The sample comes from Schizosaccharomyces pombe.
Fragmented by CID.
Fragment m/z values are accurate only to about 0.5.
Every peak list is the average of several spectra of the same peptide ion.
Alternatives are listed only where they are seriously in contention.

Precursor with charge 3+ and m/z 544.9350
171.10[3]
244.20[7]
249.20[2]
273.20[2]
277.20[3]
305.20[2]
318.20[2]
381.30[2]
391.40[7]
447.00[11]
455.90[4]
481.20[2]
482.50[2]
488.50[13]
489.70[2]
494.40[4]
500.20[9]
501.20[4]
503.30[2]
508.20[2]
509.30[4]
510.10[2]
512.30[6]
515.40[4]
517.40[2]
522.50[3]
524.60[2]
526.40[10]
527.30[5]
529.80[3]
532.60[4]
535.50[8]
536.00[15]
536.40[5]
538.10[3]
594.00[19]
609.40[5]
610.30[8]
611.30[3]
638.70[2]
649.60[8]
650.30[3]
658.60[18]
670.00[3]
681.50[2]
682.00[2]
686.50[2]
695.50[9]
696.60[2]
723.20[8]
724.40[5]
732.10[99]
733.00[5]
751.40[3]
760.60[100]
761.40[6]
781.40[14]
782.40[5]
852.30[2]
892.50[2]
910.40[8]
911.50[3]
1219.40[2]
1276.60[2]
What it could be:
1. LGFEYIEGDDLHPK (99%)
Chemical formula: C75H109N17O24
Share of listed intensity explained: 67%
Bond coverage: 11 of 13
Residues the ladder does not order: G8-D9, P13-K14
Peaks accounted for: 760.60 y13++ | 732.10 y12++ | 594.00 y10++ | 658.60 y11++ | 781.40 y7 | 488.50 y12+++ | 695.50 b12++ | 610.30 b5 | 910.40 y8 | 244.20 y2 | 391.40 y7++ | 512.30 y9++ | 609.40 y5 | 782.40 y7 isotope | 494.40 y4 | 455.90 y8++ | 751.40 y13-H2O++ | 911.50 y8 isotope | 171.10 b2 | 611.30 b5 isotope | 381.30 y3 | 503.30 y9-H2O++ | 318.20 b3